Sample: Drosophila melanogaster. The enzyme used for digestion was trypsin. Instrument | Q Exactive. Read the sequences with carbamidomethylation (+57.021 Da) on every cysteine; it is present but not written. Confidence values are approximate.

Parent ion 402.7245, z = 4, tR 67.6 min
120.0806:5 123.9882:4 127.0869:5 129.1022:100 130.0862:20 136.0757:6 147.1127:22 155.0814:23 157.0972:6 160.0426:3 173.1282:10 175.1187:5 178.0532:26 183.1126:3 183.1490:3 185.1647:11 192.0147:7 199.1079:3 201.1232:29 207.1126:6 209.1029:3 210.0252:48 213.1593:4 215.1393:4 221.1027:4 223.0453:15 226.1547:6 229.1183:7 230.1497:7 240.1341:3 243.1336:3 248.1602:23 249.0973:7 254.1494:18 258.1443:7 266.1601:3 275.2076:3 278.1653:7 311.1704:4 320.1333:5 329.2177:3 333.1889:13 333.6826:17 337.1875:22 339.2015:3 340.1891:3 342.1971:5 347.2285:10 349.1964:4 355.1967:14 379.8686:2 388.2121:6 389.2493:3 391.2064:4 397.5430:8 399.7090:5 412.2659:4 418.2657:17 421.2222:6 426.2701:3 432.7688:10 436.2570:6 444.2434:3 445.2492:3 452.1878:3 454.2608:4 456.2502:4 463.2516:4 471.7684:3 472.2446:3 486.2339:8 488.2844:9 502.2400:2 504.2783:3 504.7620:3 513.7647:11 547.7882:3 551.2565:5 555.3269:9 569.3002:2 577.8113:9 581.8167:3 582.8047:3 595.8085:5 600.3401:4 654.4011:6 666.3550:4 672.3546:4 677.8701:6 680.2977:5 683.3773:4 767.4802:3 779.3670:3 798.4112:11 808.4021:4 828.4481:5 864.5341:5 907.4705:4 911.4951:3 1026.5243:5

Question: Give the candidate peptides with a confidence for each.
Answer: PGVTVKDIDQHAVTK (very high, 99%)

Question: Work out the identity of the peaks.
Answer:
ion	m/z
y1-H2O	129.1022
y4-NH3^2	201.1232
b2	155.0814
y2	248.1602
b4-H2O	337.1875
y1	147.1127
y1-NH3	130.0862
b3	254.1494
y4	418.2657
y6-NH3^2	333.6826
b4	355.1967
y6-H2O^2	333.1889
y7	798.4112
y9^2	513.7647
y3	347.2285
y10^2	577.8113
y5	555.3269
b11^3	397.5430
y2-H2O	230.1497
int(GVT)	258.1443
int(DI)	229.1183
y5^2	278.1653
a3	226.1547
b12^3	421.2222
int(GV)	157.0972
y12^2	677.8701
b5-H2O	436.2570
y9	1026.5243
a2	127.0869
b11^2	595.8085
y6^2	342.1971
y7^2	399.7090
y8^2	456.2502
b5	454.2608
b7^2	349.1964
b9^2	463.2516
y6-NH3	666.3550
b13-NH3^2	672.3546
y6	683.3773
y14^3	504.2783
y8	911.4951
int(DQHA)	452.1878
int(HA)	209.1029
a5	426.2701
int(GVT-H2O)	240.1341
b7-H2O^2	340.1891
int(TVKD)	444.2434
y9-H2O^2	504.7620
y3-H2O	329.2177
y10-NH3^2	569.3002

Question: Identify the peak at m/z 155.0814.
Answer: m/z 155.0814, ion b2, the first 2 residues (PG), charge 1+.

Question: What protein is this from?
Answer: Small ribosomal subunit protein eS19A (RpS19a, P39018), residues 2 to 16.

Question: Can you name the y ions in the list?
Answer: y1, y2, y3, y4, y5, y6, y7, y8, y9, y10, y12 and y14.

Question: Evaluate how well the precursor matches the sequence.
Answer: The error is +0.6 ppm relative to the theoretical m/z of 402.7242.